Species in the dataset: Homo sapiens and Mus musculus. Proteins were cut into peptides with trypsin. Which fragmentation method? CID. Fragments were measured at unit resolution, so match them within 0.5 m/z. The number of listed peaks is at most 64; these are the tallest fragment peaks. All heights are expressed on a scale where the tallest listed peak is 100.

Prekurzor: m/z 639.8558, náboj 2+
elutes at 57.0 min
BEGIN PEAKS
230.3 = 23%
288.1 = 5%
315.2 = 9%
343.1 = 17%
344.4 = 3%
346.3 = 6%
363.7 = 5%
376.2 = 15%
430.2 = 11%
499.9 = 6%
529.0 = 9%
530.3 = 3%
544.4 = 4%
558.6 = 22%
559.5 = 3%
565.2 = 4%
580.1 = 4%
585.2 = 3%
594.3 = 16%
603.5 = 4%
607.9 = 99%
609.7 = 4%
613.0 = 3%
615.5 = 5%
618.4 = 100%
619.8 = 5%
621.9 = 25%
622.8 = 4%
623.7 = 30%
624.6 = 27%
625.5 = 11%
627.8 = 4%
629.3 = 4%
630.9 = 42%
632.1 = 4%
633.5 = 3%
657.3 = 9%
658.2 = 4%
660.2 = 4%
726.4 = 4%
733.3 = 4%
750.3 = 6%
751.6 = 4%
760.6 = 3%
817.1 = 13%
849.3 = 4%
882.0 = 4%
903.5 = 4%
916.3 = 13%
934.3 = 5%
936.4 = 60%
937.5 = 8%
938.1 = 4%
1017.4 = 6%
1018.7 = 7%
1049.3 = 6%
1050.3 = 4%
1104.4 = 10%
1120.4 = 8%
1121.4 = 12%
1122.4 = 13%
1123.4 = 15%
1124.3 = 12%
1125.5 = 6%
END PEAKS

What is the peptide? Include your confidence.
(+229.16)-ISVQC(+57.02)VTSR (99%)

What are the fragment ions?
750.3	y6
849.3	y7
936.4	y8
343.1	b1
430.2	b2
529.0	b3
657.3	b4
817.1	b5
916.3	b6
1017.4	b7
1104.4	b8
733.3	y6-NH3
315.2	a1
630.9	p-H2O 2+
658.2	b4 iso1
937.5	y8 iso1

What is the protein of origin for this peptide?
RIMS-binding protein 2 (RIMBP2, O15034, Homo sapiens), residues 366 to 374 (other genes whose proteins hold it: 1).

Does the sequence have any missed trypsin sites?
Missed cleavages: none.

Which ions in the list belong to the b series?
b1, b2, b3, b4, b5, b6, b7 and b8.